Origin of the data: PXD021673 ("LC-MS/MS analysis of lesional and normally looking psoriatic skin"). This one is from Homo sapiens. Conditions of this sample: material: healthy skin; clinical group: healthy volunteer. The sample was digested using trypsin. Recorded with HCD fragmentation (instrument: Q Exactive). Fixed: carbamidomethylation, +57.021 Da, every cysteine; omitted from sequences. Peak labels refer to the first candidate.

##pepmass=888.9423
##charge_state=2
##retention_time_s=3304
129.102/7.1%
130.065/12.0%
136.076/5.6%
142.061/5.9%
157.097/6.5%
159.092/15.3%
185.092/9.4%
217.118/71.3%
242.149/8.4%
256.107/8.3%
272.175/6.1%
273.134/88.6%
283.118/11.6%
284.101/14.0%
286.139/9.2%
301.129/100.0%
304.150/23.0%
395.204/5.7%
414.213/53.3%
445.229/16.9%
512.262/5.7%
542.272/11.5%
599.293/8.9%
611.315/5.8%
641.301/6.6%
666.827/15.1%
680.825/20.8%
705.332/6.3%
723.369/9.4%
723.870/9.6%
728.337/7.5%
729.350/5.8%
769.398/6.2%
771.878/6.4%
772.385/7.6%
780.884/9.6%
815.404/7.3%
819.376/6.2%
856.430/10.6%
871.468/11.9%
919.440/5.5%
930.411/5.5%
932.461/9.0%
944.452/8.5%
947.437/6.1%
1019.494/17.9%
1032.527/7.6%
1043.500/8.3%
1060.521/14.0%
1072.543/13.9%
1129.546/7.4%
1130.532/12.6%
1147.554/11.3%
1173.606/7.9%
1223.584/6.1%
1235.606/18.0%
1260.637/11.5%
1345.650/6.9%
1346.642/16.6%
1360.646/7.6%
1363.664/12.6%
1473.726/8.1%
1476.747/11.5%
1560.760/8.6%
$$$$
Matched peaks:
* 217.118 = y2
* 304.150 = y3
* 611.315 = y6
* 815.404 = y8
* 944.452 = y9
* 1072.543 = y10
* 1235.606 = y11
* 1363.664 = y12
* 1476.747 = y13
* 301.129 = b2
* 414.213 = b3
* 542.272 = b4
* 705.332 = b5
* 1019.494 = b8
* 1223.584 = b10
* 1360.646 = b11
* 680.825 = b11 2+
* 1473.726 = b12
* 1560.760 = b13
* 780.884 = b13 2+
* 286.139 = y3-H2O
* 1345.650 = y12-H2O
* 1346.642 = y12-NH3
* 283.118 = b2-H2O
* 284.101 = b2-NH3
* 771.878 = b13-H2O 2+
* 273.134 = a2
* 157.097 = int SP-CO
* 185.092 = int SP
* 242.149 = int IQ
* 395.204 = int GHLS
* 136.076 = imm Y
* 159.092 = imm W
* 772.385 = b13-H2O 2+ M+1
Leading candidate: NWIQYKEGFGHLSPT
P(correct): 0.99
Also possible: none found
PTMs: none
Error: +3.9 ppm
Explained intensity: 70%
Bond coverage: 12 of 14
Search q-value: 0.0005
Protein match: Fibrinogen gamma chain (FGG, P02679)
Protein positions: 233-247
Termini: one end was not made by the enzyme